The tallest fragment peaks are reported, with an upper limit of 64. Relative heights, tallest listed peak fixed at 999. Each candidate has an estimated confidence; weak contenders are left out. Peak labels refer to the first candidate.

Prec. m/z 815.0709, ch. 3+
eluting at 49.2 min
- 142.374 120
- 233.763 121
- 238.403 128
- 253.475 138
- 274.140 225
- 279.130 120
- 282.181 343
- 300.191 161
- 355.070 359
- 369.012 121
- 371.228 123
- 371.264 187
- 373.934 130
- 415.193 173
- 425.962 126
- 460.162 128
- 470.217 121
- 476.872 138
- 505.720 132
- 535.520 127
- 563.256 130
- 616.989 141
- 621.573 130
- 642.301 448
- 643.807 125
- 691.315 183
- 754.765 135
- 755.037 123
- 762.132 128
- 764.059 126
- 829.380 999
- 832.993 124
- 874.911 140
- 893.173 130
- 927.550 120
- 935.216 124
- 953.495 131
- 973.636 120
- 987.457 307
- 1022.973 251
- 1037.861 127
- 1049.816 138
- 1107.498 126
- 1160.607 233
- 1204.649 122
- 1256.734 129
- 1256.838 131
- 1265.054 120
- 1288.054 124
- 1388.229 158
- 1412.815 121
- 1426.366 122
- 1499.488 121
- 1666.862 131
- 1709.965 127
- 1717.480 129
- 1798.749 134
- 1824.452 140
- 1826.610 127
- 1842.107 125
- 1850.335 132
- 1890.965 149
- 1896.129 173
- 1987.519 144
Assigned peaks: {"y8": 829.38, "y12^2+": 642.30, "b3-18": 282.18, "y18^2+": 987.46, "y19^2+": 1022.97, "b11": 1160.61, "int(PEHAQQ)": 691.32, "y8^2+": 415.19, "b3": 300.19, "int(PEHAQ)": 563.26, "int(SLVA)": 371.23, "y9-18^2+": 470.22}
Hits:
#1 VSLVAPEHAQQPQTQPEGAQDGR (weak, 60%)

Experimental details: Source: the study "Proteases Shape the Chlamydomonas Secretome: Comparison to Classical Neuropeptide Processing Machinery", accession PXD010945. Biological source: Chlamydomonas reinhardtii. Proteins were cut into peptides with trypsin. Which instrument? Orbitrap Fusion.